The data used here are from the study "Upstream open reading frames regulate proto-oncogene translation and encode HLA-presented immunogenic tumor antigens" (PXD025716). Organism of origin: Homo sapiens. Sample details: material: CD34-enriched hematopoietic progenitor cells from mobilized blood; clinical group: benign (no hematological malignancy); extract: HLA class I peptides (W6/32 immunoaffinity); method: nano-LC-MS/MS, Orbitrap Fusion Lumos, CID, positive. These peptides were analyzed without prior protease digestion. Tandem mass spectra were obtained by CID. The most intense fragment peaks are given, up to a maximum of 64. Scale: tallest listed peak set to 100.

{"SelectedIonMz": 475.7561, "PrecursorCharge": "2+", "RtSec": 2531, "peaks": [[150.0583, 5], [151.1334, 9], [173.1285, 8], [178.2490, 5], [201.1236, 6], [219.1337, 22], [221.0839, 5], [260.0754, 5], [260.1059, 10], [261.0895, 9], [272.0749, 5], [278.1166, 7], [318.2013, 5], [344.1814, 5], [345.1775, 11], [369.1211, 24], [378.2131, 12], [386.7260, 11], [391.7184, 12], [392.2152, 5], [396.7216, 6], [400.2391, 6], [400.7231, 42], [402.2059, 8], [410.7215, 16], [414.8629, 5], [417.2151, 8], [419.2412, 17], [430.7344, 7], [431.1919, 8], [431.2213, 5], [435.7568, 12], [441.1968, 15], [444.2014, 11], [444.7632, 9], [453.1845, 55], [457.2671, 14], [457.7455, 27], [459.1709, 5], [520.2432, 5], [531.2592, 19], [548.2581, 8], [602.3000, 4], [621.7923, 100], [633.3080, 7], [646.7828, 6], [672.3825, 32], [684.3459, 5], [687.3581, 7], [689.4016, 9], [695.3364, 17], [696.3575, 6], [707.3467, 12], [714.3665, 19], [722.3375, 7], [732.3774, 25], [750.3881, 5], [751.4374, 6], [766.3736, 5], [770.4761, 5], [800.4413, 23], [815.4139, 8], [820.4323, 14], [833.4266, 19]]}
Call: TVTETTVTV
Estimated confidence: very high
Modifications: none; Chemical formula: C40H71N9O17; Share of listed intensity explained: 15%; Cleavages seen: 4 of 8; Protein match: E3 ubiquitin-protein ligase PPP1R11 (PPP1R11, O60927); Protein's organism: Homo sapiens; Neutral mass: 949.498 Da; Order not shown by the fragments: T1-V2, T3-T6
Peaks accounted for:
b7: 732.38
y2: 219.13
b8: 833.43
b7-H2O: 714.37
a2: 173.13
b8-H2O: 815.41
b6: 633.31
b2: 201.12
y7: 750.39
y3: 318.20